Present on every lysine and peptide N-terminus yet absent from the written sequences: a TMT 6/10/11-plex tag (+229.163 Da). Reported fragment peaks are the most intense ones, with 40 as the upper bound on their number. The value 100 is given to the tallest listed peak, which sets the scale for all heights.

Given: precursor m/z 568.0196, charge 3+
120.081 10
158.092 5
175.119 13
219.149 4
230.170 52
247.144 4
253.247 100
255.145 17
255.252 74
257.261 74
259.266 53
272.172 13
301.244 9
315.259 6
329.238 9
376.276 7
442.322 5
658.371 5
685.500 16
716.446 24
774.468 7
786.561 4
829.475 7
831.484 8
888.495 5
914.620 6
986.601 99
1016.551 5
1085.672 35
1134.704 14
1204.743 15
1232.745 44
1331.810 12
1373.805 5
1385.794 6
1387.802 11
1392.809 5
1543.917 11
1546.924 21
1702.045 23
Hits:
- VKQGDVFVVPR (prob. 99%)
Chemical formula: C73[13C]8H134N18[15N]2O19
Bond coverage: 9 of 10
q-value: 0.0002
Protein: Cupin type-1 domain-containing protein (KIW84_024656, A0A9D5BCZ9)
Residues: 330-340
Taxon: Pisum sativum
Order not shown by the fragments: G4-D5
Ion assignments: Imm-F (120.08); y1-NH3 (158.09); y1 (175.12); tag ion (230.17); y2-NH3 (255.15); y2 (272.17); a1 (301.24); b1 (329.24); KQGD internal (658.37); y6 (716.45); a3 (786.56); y8 (888.50); b5 (986.60); y9 (1016.55); b6 (1085.67); a7 (1204.74); b7 (1232.75); b8 (1331.81); y10 (1373.81); precursor (1702.05)

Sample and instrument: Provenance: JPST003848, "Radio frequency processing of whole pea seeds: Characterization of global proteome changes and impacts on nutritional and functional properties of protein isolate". Source species: Lathyrus oleraceus subsp. oleraceus. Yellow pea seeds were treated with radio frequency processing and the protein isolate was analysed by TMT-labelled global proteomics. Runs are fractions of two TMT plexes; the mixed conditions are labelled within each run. The sample: material: seed protein isolate. The peptides come from proteins digested with trypsin. Instrument | Q Exactive.